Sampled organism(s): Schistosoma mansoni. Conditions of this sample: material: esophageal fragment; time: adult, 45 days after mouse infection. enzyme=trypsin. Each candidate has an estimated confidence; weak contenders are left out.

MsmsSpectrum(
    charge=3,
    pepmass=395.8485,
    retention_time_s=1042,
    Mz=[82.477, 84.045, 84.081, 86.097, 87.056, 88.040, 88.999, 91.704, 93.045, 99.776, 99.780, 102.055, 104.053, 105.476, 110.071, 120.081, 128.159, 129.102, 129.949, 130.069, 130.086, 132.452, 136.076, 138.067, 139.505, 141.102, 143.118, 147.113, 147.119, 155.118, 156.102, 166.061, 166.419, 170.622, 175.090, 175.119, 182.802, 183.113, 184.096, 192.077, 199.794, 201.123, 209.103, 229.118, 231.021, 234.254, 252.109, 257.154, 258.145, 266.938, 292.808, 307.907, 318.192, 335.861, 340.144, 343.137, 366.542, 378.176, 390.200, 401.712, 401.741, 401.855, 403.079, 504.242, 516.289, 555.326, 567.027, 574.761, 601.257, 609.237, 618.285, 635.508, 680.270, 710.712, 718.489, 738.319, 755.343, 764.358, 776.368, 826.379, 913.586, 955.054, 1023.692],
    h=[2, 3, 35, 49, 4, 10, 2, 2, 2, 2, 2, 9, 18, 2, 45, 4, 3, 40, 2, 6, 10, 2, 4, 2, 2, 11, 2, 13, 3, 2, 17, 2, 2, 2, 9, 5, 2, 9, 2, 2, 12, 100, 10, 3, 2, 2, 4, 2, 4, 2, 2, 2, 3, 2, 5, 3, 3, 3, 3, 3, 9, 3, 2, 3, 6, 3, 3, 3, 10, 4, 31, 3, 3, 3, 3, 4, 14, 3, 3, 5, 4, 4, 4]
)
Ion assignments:
201.123,a2
86.097,imm(L/I)
110.071,imm(H)
129.102,y1-H2O
84.081,imm(K-NH3)
618.285,y5
104.053,imm(M)
755.343,y6
147.113,y1
209.103,int. AH
130.086,y1-NH3
88.040,a1
601.257,y5-NH3
102.055,imm(E)
130.069,y2-NH3^2+
826.379,y7
340.144,int. MAH
87.056,imm(N)
738.319,y6-NH3
258.145,y2-H2O
252.109,int. HN
504.242,y4
378.176,y6^2+
343.137,int. NNN
229.118,b2
84.045,imm(E-H2O)
390.200,y3
Proposed sequence: DIMAHNNNEK - 99%
Theoretical neutral mass: 1184.5244 Da; Explained intensity: 70%; Backbone bonds with an ion: 7 of 9; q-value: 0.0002; Residues whose order the peaks leave open: D1-I2, N8-E9